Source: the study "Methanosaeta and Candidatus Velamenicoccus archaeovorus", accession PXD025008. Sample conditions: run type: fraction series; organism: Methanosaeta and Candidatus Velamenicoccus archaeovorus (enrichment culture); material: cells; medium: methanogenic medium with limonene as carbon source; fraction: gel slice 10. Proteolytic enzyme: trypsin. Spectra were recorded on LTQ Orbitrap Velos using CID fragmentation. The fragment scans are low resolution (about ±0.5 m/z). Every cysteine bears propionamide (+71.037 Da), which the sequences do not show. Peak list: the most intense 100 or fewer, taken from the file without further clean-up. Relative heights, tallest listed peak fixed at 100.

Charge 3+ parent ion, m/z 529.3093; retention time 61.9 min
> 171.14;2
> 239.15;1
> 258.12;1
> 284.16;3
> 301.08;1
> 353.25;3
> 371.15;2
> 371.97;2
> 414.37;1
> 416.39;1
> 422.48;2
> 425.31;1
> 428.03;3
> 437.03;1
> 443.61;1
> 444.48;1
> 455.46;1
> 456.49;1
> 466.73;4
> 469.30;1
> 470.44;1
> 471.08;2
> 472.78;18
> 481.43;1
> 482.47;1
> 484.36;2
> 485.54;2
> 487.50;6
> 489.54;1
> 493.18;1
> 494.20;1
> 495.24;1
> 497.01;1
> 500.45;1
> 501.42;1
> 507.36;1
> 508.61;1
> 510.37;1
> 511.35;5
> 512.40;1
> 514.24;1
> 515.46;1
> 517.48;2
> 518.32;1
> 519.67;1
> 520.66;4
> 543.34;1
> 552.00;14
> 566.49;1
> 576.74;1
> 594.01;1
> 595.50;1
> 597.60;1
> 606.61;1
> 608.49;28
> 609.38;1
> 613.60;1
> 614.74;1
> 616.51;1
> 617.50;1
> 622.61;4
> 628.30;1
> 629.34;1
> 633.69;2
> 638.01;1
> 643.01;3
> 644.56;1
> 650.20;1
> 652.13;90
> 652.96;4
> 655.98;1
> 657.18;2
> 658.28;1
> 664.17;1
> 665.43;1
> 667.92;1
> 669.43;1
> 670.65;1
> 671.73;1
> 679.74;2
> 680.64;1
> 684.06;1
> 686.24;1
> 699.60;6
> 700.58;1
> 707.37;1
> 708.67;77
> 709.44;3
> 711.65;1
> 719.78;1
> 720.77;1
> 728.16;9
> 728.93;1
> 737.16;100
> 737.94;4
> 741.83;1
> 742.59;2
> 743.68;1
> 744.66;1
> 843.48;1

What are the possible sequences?
LGLSLESIRLEVEK - 0.99

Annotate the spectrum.
y_13(2+) 737.16, y_11(2+) 652.13, y_12(2+) 708.67, y_10(2+) 608.49, y_12(3+) 472.78, y_9(2+) 552.00, y_13-H2O(2+) 728.16, y_8(2+) 487.50, b_3 284.16, b_4-H2O 353.25, b_2 171.14, b_4 371.15, b_5 484.36

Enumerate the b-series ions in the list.
b2, b3, b4 and b5.

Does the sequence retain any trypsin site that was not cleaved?
The count is 1, after R9.

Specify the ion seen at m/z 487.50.
The ion y_8(2+) accounts for m/z 487.50: the last 8 residues (SIRLEVEK), charge 2+.